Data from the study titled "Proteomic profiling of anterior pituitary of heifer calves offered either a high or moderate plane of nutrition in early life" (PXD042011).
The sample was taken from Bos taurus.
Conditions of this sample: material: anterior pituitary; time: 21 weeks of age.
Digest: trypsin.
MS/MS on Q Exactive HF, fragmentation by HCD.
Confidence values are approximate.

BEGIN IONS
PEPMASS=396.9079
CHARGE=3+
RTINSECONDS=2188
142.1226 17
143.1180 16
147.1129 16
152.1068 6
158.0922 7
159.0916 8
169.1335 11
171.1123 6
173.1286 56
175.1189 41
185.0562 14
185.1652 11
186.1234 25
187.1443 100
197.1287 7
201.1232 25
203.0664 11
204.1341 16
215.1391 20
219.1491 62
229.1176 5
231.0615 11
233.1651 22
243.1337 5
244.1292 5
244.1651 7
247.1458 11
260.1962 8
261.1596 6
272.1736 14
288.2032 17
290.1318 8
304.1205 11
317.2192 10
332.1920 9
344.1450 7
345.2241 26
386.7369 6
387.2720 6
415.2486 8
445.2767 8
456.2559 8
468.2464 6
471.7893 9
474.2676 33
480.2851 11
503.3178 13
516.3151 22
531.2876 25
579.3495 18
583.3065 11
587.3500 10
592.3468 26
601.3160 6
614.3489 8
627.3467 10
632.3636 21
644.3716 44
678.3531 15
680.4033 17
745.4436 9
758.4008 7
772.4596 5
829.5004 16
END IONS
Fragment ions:
mz,ion
158.0922,y(1)-NH3
175.1189,y(1)
219.1491,a(2)
247.1458,b(2)
288.2032,y(2)
386.7369,y(6)^2
387.2720,y(3)
415.2486,y(7)^2
471.7893,y(8)^2
516.3151,y(4)
627.3467,y(5)-NH3
644.3716,y(5)
772.4596,y(6)
Leading candidate: FVLGKQEVIR, 0.99
Mods: none
Formula: C55H93N15O14
Precursor mass error: -0.6 ppm
Intensity explained: 24%
Protein's organism: Bos taurus